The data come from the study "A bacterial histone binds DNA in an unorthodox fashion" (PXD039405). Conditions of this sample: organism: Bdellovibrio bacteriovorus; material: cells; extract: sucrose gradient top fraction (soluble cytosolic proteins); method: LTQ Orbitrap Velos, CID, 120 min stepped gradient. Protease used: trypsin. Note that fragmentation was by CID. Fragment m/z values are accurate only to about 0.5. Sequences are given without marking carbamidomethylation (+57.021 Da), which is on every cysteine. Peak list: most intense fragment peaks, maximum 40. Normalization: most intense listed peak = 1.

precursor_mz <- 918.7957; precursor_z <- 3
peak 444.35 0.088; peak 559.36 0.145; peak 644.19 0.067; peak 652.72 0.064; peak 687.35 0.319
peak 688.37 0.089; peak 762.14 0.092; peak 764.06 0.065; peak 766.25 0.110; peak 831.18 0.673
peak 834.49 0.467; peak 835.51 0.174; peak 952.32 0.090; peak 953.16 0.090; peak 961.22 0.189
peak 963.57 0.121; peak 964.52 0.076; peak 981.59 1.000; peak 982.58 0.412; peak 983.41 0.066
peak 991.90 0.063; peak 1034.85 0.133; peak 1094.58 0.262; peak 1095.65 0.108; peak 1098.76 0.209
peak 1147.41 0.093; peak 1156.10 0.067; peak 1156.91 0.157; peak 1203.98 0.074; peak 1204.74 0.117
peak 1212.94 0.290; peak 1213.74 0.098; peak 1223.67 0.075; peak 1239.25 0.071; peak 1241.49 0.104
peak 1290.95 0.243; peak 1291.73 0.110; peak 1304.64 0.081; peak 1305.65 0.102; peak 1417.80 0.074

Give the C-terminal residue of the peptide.
Arginine, symbol R.

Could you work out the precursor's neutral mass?
2753.365 Da, found by subtracting 1.00728 from the m/z and multiplying the difference by 3.

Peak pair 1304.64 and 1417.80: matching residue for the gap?
Between the peaks lies a gap of 113.16, matching leucine or isoleucine (L/I), for which the residue mass is 113.08.

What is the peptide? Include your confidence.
{"IVHTGQNYDFELNEIFFQDLGVR": "almost certain"}

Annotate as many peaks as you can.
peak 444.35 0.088 y4; peak 559.36 0.145 y5; peak 644.19 0.067 unknown; peak 652.72 0.064 b11^2; peak 687.35 0.319 y6
peak 688.37 0.089 y6 iso1; peak 762.14 0.092 unknown; peak 764.06 0.065 unknown; peak 766.25 0.110 b13^2; peak 831.18 0.673 b14^2
peak 834.49 0.467 y7; peak 835.51 0.174 y7 iso1; peak 952.32 0.090 unknown; peak 953.16 0.090 unknown; peak 961.22 0.189 b16^2
peak 963.57 0.121 y8-H2O; peak 964.52 0.076 unknown; peak 981.59 1.000 y8; peak 982.58 0.412 y8 iso1; peak 983.41 0.066 unknown
peak 991.90 0.063 unknown; peak 1034.85 0.133 b17^2; peak 1094.58 0.262 y9; peak 1095.65 0.108 y9 iso1; peak 1098.76 0.209 b18^2
peak 1147.41 0.093 unknown; peak 1156.10 0.067 b19^2; peak 1156.91 0.157 unknown; peak 1203.98 0.074 unknown; peak 1204.74 0.117 unknown
peak 1212.94 0.290 b20^2; peak 1213.74 0.098 unknown; peak 1223.67 0.075 y10; peak 1239.25 0.071 unknown; peak 1241.49 0.104 b21^2
peak 1290.95 0.243 b22^2; peak 1291.73 0.110 unknown; peak 1304.64 0.081 b11; peak 1305.65 0.102 unknown; peak 1417.80 0.074 b12

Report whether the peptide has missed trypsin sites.
It has none.

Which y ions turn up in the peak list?
y4, y5, y6, y7, y8, y9 and y10.